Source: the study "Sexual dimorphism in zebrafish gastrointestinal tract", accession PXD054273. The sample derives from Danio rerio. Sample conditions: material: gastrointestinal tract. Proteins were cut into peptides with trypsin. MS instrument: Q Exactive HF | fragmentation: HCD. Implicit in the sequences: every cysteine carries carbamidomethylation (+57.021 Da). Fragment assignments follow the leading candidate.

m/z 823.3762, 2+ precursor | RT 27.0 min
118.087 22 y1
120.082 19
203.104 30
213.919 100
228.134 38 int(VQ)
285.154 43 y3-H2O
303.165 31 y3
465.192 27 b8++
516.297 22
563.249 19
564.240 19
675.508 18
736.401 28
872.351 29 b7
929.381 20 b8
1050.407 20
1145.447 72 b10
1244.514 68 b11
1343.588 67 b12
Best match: HYQEEGQGSEVVQGV, probability 90%
Cleavages seen: 6 of 14; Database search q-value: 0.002; Observed mass: 1644.738 Da; Order taken from the database: H1-Q7, S9-E10, Q13-G14